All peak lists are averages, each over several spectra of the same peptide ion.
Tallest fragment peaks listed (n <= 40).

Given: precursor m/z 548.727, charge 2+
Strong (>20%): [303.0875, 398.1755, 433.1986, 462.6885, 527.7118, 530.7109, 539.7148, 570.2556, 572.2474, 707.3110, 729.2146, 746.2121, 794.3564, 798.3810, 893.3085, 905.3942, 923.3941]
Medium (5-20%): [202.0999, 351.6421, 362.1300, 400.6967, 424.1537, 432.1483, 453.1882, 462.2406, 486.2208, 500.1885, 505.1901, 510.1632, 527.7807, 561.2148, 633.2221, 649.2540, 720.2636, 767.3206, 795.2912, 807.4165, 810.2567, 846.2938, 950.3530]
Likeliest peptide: [+42.0106]-MESHHGGDGK, secure, 99%
PTMs: acetylation on the N-terminus; Monoisotopic mass: 1095.4404 Da; Share of listed intensity explained: 39%
Assignments: 362.1300 a3; 433.1986 y5; 453.1882 y9-H2O²⁺; 539.7148 precursor-H2O²⁺; 570.2556 y6; 707.3110 y7; 794.3564 y8; 893.3085 b8; 923.3941 y9

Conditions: Sample species: Zea mays. The fragments were produced by CID.